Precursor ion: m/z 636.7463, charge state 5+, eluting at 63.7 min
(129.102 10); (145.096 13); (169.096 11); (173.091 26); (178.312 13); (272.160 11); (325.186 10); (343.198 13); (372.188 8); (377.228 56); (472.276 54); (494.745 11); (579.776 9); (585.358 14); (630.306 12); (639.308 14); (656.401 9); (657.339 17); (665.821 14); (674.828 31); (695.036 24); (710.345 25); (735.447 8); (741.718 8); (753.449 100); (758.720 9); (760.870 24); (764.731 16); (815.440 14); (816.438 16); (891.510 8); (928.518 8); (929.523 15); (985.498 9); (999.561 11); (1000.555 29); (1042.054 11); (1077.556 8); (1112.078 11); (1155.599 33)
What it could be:
  KRPAASDFDSTTAATPRPVLASSVPAIPLDK (0.90)
Calculated monoisotopic mass: 3178.6986 Da | Bond coverage: 12 of 30 | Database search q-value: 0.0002 | Source protein: Cell wall surface anchor family protein (FGENESH: predicted gene_14.66, A0A0K3CQ97) | Position in protein: 1878-1908 | Organism: Rhodotorula toruloides | Neutral mass: 3178.695 Da
Labelled peaks: 472.276 is y4, 585.358 is y5, 656.401 is y6, 753.449 is y7, 377.228 is y7++, 494.745 is b9++, 639.308 is b12++, 674.828 is b13++, 710.345 is b14++, 760.870 is b15++, 985.498 is b19++, 657.339 is b19+++, 1042.054 is b20++, 695.036 is b20+++, 1077.556 is b21++, 129.102 is y1-H2O, 579.776 is b11-H2O++, 630.306 is b12-H2O++, 665.821 is b13-H2O++, 1112.078 is b22-H2O++, 1155.599 is b23-H2O++, 145.096 is int TA-CO, 169.096 is int PA, 173.091 is int TA, 272.160 is int LAS

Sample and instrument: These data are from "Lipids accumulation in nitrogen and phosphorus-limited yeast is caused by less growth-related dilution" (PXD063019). Species listed for the study: Yarrowia lipolytica and Rhodotorula toruloides. The protease here was trypsin. The fragmentation method was HCD.